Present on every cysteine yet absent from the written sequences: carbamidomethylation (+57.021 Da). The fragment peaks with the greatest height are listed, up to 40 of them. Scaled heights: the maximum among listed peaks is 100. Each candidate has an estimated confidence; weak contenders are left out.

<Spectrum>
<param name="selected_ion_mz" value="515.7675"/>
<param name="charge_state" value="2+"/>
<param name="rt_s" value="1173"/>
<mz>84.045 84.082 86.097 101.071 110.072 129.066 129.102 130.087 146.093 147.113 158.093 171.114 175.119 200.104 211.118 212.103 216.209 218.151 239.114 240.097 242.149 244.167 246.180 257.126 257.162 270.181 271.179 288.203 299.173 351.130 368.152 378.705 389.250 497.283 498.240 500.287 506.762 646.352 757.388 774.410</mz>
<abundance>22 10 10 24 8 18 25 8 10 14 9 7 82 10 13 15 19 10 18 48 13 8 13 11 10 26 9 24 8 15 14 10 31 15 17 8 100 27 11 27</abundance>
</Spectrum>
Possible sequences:
1. QQQEQTLR (98%)
Mods: none; Calculated mass: 1029.5203 Da; Precursor mass error: +0.1 ppm; Explained intensity: 63%; Bonds covered: 5 of 7; Protein match: Epiplakin (Eppk1, Q8R0W0); Protein's organism: Mus musculus; Neutral mass: 1029.520 Da
Annotated peaks: p-H2O 2+ (506.762); y1 (175.119); b2-NH3 (240.097); y3 (389.250); y6 (774.410); y5 (646.352); y2 (288.203); a1 (101.071); Imm-E-H2O (84.045); b2-H2O (239.114); b3-NH3 (368.152); b2 (257.126); y6-NH3 (757.388); Imm-L/I (86.097); y6-H2O 2+ (378.705); y2-NH3 (271.179); y1-NH3 (158.093); y4-NH3 (500.287)

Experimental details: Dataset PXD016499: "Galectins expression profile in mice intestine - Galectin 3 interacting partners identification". The specimen is from Mus musculus. The sample: strain: C57BL/6; material: jejunum enterocytes. The proteins had been digested by trypsin. The experiment used HCD for fragmentation.